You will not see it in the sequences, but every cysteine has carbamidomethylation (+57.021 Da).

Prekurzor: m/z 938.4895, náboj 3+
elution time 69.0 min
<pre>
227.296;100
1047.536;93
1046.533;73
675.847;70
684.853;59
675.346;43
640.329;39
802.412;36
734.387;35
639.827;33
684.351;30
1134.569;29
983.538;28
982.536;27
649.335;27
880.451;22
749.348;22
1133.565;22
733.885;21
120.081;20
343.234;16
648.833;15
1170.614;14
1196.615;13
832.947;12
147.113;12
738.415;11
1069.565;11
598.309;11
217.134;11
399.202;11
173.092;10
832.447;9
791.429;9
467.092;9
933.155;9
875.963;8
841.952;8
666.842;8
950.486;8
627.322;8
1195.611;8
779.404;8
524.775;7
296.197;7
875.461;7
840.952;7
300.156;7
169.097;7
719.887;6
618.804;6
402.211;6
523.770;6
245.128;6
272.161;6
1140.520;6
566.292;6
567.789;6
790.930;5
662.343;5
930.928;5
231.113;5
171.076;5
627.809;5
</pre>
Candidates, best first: {"LGELSAHATPAFTAVLTSPFPASGM[Oxidation]PVK": "75%", "LGELSAHATPAFTAVLTSPFP[Oxidation]ASGMPVK": "15%"}
Taxon: Homo sapiens
Neutral mass: 2812.447 Da
Peak assignments under the best match:
<pre>
227.296;100 ?
1047.536;93 y10 iso1
1046.533;73 y10
675.847;70 b14-H2O++ iso1
684.853;59 ?
675.346;43 b14-H2O++
640.329;39 b13-H2O++ iso1
802.412;36 y8
734.387;35 b15++ iso1
639.827;33 b13-H2O++
684.351;30 b14++
1134.569;29 y11 iso1
983.538;28 y10-CH4SO iso1
982.536;27 y10-CH4SO
649.335;27 ?
880.451;22 b9
749.348;22 ?
1133.565;22 y11
733.885;21 b15++
120.081;20 immonium F
343.234;16 y3
648.833;15 b13++
1170.614;14 y12-CH4SO
1196.615;13 ?
832.947;12 ?
147.113;12 y1
738.415;11 y8-CH4SO
1069.565;11 y11-CH4SO
598.309;11 b12++
217.134;11 ?
399.202;11 ?
173.092;10 ?
832.447;9 ?
791.429;9 ?
467.092;9 ?
933.155;9 ?
875.963;8 b18-H2O++ iso1
841.952;8 ?
666.842;8 ?
950.486;8 ?
627.322;8 ?
1195.611;8 b12
779.404;8 b8
524.775;7 b11++
296.197;7 ?
875.461;7 b18-H2O++
840.952;7 b17++
300.156;7 b3
169.097;7 ?
719.887;6 ?
618.804;6 ?
402.211;6 ?
523.770;6 y10++
245.128;6 ?
272.161;6 a3
1140.520;6 ?
566.292;6 ?
567.789;6 ?
790.930;5 ?
662.343;5 ?
930.928;5 ?
231.113;5 ?
171.076;5 ?
627.809;5 ?
</pre>

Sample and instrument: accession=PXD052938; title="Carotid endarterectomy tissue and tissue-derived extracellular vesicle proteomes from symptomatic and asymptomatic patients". The sample was prepared from Homo sapiens. Enzyme: trypsin. Tandem mass spectra were obtained on Orbitrap Exploris 480 by means of HCD fragmentation.